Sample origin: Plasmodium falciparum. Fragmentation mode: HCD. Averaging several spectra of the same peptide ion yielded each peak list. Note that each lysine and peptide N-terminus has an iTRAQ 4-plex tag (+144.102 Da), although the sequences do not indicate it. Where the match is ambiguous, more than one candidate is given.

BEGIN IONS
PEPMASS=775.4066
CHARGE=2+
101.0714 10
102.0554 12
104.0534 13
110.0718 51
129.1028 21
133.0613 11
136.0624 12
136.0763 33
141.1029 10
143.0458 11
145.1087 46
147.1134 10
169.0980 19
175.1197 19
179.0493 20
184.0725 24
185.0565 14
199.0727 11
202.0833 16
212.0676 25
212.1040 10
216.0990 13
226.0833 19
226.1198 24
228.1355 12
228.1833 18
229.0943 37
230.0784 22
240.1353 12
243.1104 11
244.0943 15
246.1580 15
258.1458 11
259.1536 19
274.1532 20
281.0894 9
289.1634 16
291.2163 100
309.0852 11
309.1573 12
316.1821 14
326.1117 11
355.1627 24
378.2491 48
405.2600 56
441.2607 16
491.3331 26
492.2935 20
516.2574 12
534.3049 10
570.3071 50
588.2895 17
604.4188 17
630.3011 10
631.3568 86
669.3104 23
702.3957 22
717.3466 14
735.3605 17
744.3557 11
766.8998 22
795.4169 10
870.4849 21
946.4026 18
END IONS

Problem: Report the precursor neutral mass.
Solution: Applying (m/z − 1.00728) × 2 yields 1548.799 Da.

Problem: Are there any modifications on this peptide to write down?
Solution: No modification to report.

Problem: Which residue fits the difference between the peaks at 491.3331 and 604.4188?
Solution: The gap comes to 113.0857. The residue that fits is leucine or isoleucine (L/I), residue mass 113.0841.

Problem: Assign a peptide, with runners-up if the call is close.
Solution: {"EQNNSNDILSK": "secure, 99%"}

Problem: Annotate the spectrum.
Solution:
- y1, 291.2163
- y2, 378.2491
- y3, 491.3331
- y4, 604.4188
- b1, 274.1532
- b3, 516.2574
- b4, 630.3011
- b7, 946.4026
- a1, 246.1580
- p-17^2, 766.8998
- imm. Q, 101.0714
- imm. E, 102.0554
- tag ion, 145.1087